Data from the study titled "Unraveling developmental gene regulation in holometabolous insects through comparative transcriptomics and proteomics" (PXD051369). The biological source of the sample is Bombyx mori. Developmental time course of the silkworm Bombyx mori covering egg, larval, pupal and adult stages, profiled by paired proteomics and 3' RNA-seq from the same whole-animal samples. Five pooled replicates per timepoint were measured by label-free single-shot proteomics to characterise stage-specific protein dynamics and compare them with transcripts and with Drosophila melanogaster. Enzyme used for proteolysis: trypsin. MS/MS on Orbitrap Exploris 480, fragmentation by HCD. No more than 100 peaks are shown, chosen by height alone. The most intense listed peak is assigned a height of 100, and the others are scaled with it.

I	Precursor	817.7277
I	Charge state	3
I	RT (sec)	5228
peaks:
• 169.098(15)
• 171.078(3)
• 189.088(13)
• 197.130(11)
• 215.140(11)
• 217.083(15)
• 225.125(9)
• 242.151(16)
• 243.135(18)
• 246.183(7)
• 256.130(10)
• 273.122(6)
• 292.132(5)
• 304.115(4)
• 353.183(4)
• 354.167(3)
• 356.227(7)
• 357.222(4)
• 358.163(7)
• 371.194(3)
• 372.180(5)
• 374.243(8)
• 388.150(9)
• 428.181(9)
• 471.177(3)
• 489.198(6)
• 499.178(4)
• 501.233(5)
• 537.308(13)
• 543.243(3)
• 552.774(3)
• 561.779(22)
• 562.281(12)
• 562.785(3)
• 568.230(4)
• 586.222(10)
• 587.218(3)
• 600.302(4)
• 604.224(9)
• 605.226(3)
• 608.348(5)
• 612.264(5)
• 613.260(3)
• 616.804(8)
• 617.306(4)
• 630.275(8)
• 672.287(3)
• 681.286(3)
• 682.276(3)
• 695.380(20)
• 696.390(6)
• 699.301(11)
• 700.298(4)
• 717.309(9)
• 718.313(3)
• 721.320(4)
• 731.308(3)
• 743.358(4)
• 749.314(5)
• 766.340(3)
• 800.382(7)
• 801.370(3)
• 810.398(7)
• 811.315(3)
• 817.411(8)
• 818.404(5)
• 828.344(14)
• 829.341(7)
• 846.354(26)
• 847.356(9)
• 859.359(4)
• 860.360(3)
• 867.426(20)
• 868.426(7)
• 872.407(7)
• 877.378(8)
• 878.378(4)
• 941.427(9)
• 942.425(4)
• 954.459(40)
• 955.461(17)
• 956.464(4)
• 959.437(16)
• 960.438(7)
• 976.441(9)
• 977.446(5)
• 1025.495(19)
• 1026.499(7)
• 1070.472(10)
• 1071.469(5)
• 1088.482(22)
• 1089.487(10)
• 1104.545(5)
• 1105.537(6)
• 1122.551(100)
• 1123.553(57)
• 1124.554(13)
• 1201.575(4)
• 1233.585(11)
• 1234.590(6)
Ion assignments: 246.183 y2 +VK, 374.243 y3 +Q, 537.308 y4 +Y, 608.348 y5 +A, 695.380 y6 +S, 810.398 y7 +D, 867.426 y8 +G, 954.459 y9 +S, 1025.495 y10 +A, 1122.551 y11 +P, 561.779 y11^2+, 217.083 b2 +SE, 304.115 b3 +S, 489.198 b5 +GQ, 604.224 b6 +D, 717.309 b7 +L, 846.354 b8 +E, 959.437 b9 +I, 1088.482 b10 +E, 1201.575 b11 +I, 1104.545 y11-18, 552.774 y11-18^2+, 1233.585 y12-17, 616.804 y12-18^2+, 699.301 b7-18, 828.344 b8-18, 941.427 b9-18, 1070.472 b10-18, 189.088 a2, 169.098 internal-PA, 215.140 internal-LE-28, 225.125 internal-LE-18, 242.151 internal-IQ, 243.135 internal-LE, 256.130 internal-PAS, 273.122 internal-SGQ, 292.132 internal-YQ, 353.183 internal-EIQ-18, 354.167 internal-EIE-18, 358.163 internal-DLE, 371.194 internal-EIQ, 372.180 internal-EIE, 388.150 internal-SGQD, 428.181 internal-PASGD, 562.281 y11^2+ iso1, 562.785 y11^2+ iso2, 605.226 b6 iso1, 617.306 y12-18^2+ iso1, 718.313 b7 iso1, 829.341 b8-18 iso1, 847.356 b8 iso1, 868.426 y8 iso1, 942.425 b9-18 iso1, 955.461 y9 iso1, 956.464 y9 iso2, 960.438 b9 iso1, 1026.499 y10 iso1, 1071.469 b10-18 iso1, 1089.487 b10 iso1, 1123.553 y11 iso1, 1124.554 y11 iso2, 1234.590 y12-17 iso1
Peptide: SESGQDLEIEIQPASGDSAYQVK
Confidence: 0.99
Formula: C103H163N27O42
Monoisotopic mass: 2450.1449 Da
Precursor error: +6.7 ppm
Explained intensity: 80%